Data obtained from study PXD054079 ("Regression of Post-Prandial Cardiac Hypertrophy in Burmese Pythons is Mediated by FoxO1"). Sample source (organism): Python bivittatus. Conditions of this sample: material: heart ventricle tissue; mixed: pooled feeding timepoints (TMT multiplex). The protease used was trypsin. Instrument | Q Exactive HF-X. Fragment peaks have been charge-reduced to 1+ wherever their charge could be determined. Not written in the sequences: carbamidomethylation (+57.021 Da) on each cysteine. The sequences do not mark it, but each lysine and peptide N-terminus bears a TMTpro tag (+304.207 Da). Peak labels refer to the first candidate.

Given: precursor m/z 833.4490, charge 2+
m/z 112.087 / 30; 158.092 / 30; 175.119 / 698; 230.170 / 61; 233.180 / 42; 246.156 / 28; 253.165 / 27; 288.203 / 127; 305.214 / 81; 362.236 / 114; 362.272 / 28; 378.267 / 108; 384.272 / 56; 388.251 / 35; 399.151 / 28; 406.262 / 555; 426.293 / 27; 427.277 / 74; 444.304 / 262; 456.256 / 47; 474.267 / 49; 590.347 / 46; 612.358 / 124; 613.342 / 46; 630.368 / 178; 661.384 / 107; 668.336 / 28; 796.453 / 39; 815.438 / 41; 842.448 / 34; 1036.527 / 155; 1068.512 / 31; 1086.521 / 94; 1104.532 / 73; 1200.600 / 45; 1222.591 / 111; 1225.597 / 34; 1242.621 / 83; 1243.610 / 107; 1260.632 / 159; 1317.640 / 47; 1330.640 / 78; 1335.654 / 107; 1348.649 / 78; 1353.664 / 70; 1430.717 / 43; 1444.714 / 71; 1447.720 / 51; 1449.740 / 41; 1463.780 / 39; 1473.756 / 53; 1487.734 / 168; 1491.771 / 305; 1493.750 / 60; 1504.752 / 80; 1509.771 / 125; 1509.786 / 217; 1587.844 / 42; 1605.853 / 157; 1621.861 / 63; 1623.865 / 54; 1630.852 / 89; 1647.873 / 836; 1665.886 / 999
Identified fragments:
1665.886 prec
175.119 y1
406.262 b1
1491.771 b11
444.304 y3
630.368 y5
1260.632 y11
1036.527 b7
612.358 y5-H2O
1222.591 b9
378.267 a1
661.384 b4
1243.610 y11-NH3
1242.621 y11-H2O
305.214 cleaved tag
427.277 y3-NH3
1473.756 b11-H2O
456.256 int. ADLR
613.342 y5-NH3
590.347 b3
1463.780 a11
842.448 y7
112.087 Imm-R-NH3
158.092 y1-NH3
399.151 int. PDAD
668.336 int. PDADLR
426.293 y3-H2O
Leading candidate: TPSAYPDADLRR, 99%
Precursor error: +1.7 ppm | Bonds covered: 7 of 11 | Protein match: Plasminogen (PLG, A0A9F5J4Y1) | Protein positions: 413-424 | Taxon: Python bivittatus | Order not shown by the fragments: P2-S3, P6-D7, A8-D9, L10-R11